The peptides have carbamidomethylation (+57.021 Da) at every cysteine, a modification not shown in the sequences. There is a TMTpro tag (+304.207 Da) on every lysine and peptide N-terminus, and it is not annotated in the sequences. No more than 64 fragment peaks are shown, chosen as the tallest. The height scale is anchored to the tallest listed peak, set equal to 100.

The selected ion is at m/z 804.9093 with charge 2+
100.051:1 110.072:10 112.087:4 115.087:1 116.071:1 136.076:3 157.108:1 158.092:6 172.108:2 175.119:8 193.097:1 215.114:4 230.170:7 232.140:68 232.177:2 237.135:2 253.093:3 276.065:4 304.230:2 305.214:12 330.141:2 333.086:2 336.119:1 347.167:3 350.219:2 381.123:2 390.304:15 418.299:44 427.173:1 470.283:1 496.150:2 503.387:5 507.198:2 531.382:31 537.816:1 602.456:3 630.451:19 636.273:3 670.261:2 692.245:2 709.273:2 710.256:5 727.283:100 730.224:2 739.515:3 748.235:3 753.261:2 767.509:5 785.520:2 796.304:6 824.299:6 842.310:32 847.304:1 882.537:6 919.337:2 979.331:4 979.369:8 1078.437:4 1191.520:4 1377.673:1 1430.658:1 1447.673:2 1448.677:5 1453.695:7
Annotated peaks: [(175.12, "y1"), (232.14, "y2"), (347.17, "y3"), (507.20, "y4"), (670.26, "y5"), (727.28, "y6"), (842.31, "y7"), (979.37, "y8"), (1078.44, "y9"), (1191.52, "y10"), (418.30, "b1"), (531.38, "b2"), (630.45, "b3"), (767.51, "b4"), (882.54, "b5"), (470.28, "b6++"), (1377.67, "b9"), (157.11, "y1-H2O"), (158.09, "y1-NH3"), (215.11, "y2-NH3"), (330.14, "y3-NH3"), (709.27, "y6-H2O"), (710.26, "y6-NH3"), (824.30, "y7-H2O"), (390.30, "a1"), (503.39, "a2"), (602.46, "a3"), (739.52, "a4"), (237.14, "VH internal"), (253.09, "HN(deam) internal"), (276.07, "CD internal"), (333.09, "CDG internal"), (336.12, "N(deam)GY internal"), (350.22, "IVH internal"), (381.12, "GYC internal"), (496.15, "N(deam)GYC internal"), (110.07, "immonium H"), (112.09, "immonium R-NH3"), (136.08, "immonium Y"), (305.21, "tag ion")]
Top candidate: LIVHN(deam)GYCDGR (confidence 0.99)
Modified residues: deamidation on N5; Calculated mass: 1607.8051 Da; Share of listed intensity explained: 88%; Bonds covered: 10 of 10; Order not fixed by the main ion series: none

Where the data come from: The sample was obtained from Homo sapiens. Conditions of this sample: strain: HepaRG. Peptides were generated by digestion with trypsin.